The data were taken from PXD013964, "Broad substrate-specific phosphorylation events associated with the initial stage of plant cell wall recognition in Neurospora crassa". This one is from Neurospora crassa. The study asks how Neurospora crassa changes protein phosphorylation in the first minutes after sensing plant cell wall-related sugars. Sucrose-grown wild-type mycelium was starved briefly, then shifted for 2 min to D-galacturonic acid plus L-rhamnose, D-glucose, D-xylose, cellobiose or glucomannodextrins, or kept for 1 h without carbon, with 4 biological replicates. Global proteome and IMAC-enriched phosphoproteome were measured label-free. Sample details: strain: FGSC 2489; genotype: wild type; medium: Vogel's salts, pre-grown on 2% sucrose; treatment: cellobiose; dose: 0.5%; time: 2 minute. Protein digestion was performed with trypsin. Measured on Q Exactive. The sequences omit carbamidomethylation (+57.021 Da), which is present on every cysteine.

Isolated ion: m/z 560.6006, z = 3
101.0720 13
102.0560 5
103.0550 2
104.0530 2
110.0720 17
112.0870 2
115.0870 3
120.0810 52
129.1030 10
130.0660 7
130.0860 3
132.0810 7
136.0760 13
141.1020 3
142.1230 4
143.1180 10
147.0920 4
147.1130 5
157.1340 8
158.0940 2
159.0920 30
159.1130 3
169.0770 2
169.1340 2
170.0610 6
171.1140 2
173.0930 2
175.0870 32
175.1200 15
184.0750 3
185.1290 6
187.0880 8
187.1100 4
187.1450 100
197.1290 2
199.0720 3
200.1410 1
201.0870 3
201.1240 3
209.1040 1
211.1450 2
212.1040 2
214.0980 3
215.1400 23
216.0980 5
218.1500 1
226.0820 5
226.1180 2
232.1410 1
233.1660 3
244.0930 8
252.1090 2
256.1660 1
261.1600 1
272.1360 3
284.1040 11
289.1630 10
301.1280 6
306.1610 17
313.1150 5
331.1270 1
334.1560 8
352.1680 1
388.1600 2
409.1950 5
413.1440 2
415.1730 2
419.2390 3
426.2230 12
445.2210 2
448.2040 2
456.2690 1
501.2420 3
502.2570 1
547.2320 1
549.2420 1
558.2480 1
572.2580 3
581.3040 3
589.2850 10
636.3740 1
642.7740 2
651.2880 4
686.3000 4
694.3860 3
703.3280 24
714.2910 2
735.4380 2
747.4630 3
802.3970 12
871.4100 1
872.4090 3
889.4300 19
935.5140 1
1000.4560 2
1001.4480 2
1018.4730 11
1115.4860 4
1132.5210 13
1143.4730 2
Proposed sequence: TLFWNESVNYHNR
Confidence in the match: confident
Formula: C76H106N22O22
Precursor mass error: -3.1 ppm
Share of listed intensity explained: 69%
Protein match: Cytochrome c oxidase subunit 13, mitochondrial (eat-5, V5IRD7)
Peaks accounted for: a2 at 187.1450 | immonium F at 120.0810 | immonium W at 159.0920 | y5 at 703.3280 | b2 at 215.1400 | y7 at 889.4300 | internal-FW-CO at 306.1610 | immonium H at 110.0720 | y1 at 175.1200 | y9 at 1132.5210 | immonium Y at 136.0760 | y3 at 426.2230 | y6 at 802.3970 | y8 at 1018.4730 | y4 at 589.2850 | y2 at 289.1630 | internal-FW at 334.1560 | internal-NE at 244.0930 | internal-WN at 301.1280 | immonium E at 102.0560 | internal-NE-CO at 216.0980 | internal-NES-H2O at 313.1150 | internal-NE-H2O at 226.0820 | y3-NH3 at 409.1950 | y9-NH3 at 1115.4860 | internal-SV at 187.1100 | y5-NH3 at 686.3000 | y10-NH3 2+ at 651.2880 | internal-SV-CO at 159.1130 | internal-LF-CO at 233.1660 | y4-NH3 at 572.2580 | y2-NH3 at 272.1360 | y7-NH3 at 872.4090 | internal-HN at 252.1090 | immonium R-NH3 at 112.0870 | y8-NH3 at 1001.4480 | y8-H2O at 1000.4560 | b2-H2O at 197.1290 | internal-NYH at 415.1730 | y7 2+ at 445.2210 | y1-NH3 at 158.0940 | y7-H2O at 871.4100 | internal-LF at 261.1600 | y5 2+ at 352.1680 | y9-NH3 2+ at 558.2480 | internal-NES at 331.1270